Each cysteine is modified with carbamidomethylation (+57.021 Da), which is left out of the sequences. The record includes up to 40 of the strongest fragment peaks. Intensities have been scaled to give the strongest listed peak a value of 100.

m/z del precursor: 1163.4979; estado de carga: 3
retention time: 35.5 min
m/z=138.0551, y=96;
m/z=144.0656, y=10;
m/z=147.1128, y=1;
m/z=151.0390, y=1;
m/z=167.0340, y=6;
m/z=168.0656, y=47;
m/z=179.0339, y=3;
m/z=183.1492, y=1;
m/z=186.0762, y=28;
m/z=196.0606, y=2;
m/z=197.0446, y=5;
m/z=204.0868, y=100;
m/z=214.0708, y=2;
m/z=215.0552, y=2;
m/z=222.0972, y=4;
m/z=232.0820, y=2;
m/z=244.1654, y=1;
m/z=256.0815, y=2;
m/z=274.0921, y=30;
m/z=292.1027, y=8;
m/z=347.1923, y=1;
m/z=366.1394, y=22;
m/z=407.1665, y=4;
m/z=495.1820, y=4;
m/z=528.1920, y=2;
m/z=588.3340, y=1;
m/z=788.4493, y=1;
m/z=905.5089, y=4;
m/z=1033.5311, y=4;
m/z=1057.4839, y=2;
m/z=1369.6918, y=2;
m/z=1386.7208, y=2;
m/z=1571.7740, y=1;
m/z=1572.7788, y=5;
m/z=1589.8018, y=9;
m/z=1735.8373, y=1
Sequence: QELN(HexNAc5Hex4Fuc1NeuAc1)NSLQLAEK via the M+1 peak
Probability: 90%
Competing matches: -
Molecular formula: C139H231N23O79
Explained intensity: 86%
Protein: Clusterin (CLU, Q29482)
Residues: 325-336
Taxon: Equus caballus
Measured neutral mass: 3487.472 Da (M+1 peak)
Order taken from the database: Q1-N5, S6-L7, Q8-L9, A10-E11
Assignments: 138.0551 HexNAc fragment; 144.0656 HexNAc fragment; 147.1128 y1; 168.0656 HexNAc-2H2O; 186.0762 HexNAc-H2O; 204.0868 HexNAc; 274.0921 NeuAc-H2O; 292.1027 NeuAc; 347.1923 y3; 366.1394 HexHexNAc; 528.1920 Hex2HexNAc; 588.3340 y5; 788.4493 y7; 1386.7208 Y0; 1589.8018 Y1; 1735.8373 Y1+Fuc

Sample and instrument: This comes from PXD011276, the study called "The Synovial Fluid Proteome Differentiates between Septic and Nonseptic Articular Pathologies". Species: Equus caballus. Synovial fluid treated with hyaluronidase, low-abundance proteins enriched with ProteoMiner beads, on-bead trypsin digestion with RapiGest; nano-LC C18 2 h gradient, Q Exactive HF positive DDA top12 HCD; Progenesis QI label-free quantification. Sample details: material: synovial fluid; health: osteochondrosis; extract: ProteoMiner low-abundance protein enrichment, on-bead tryptic digest. Digest: trypsin.